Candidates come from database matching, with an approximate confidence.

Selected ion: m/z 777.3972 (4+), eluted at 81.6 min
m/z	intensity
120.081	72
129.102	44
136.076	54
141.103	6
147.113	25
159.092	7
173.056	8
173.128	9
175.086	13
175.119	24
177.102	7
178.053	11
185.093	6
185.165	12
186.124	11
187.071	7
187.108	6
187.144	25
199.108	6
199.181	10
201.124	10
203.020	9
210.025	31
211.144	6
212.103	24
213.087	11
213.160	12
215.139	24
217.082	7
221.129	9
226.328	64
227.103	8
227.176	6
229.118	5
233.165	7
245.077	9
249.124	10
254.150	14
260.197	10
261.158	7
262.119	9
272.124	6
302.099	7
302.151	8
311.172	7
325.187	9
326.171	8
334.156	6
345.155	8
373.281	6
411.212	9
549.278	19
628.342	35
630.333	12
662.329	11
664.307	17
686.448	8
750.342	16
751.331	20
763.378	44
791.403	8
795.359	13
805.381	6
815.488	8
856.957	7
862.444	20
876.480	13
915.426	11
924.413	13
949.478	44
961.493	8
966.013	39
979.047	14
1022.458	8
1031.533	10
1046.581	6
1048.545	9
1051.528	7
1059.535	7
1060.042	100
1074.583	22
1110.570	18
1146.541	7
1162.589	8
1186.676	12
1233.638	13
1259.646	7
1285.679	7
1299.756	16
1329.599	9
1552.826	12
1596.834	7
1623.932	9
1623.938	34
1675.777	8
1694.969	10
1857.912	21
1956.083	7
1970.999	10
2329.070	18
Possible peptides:
1. YGKDATN(deam)VGDEGGFAPNILENKEALELLK - low
2. YGKDATNVGDEGGFAPNILENKEALELLK isolated at M+1 - very low
The extra dalton could be deamidation or an isotope peak.
Peak labels, assuming the first:
120.081 → imm. F
136.076 → imm. Y
129.102 → y1-H2O
147.113 → y1
187.144 → y3(2+)
751.331 → b7
1299.756 → y11
1186.676 → y10
1694.969 → y15
260.197 → y2
1623.932 → y14
686.448 → y6
815.488 → y7
1956.083 → y18
1146.541 → b22(2+)
373.281 → y3

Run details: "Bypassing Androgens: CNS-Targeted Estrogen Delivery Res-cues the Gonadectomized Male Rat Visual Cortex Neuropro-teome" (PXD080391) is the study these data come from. The sample analysed here came from Rattus norvegicus. For digestion, trypsin was used. Measured on Orbitrap Exploris 480.